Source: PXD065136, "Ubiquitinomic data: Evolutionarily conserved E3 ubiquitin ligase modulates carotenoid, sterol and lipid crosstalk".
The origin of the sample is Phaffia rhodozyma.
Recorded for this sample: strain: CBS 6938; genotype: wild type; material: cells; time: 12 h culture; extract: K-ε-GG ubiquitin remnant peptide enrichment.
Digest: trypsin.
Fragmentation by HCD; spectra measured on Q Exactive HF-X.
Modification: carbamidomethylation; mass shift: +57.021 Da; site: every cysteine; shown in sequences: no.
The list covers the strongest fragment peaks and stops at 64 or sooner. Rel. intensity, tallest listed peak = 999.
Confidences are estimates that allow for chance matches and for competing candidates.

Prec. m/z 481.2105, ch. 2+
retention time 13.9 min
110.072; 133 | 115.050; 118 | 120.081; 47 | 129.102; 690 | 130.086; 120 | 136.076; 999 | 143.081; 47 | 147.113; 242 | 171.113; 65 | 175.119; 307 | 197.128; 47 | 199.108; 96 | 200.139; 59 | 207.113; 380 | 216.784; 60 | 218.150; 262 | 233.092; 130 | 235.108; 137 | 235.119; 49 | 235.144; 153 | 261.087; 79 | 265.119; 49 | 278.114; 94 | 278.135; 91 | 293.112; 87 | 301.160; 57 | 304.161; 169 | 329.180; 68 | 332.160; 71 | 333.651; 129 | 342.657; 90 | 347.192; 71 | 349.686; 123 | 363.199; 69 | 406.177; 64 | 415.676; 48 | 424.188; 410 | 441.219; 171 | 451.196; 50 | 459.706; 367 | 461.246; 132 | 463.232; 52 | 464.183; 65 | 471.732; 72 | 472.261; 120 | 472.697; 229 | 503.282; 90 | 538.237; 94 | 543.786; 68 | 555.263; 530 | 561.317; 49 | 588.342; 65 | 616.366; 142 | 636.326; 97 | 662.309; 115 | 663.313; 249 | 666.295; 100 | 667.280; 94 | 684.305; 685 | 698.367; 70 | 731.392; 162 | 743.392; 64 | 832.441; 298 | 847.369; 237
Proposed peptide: [+43.0058]-AYENHER (fair, 80%)
Neutral mass: 960.406 Da
Annotation: H immonium = 110.07; b1 = 115.05; Y immonium = 136.08; y1 = 175.12; YE-CO internal = 265.12; b2 = 278.11; y4^2 = 278.14; YE internal = 293.11; y2 = 304.16; y5-H2O^2 = 333.65; y5^2 = 342.66; y6-NH3^2 = 415.68; y6^2 = 424.19; y3 = 441.22; prec-NH3^2 = 472.70; y4-NH3 = 538.24; y4 = 555.26; y5-H2O = 666.30; y5-NH3 = 667.28; y5 = 684.31; y6 = 847.37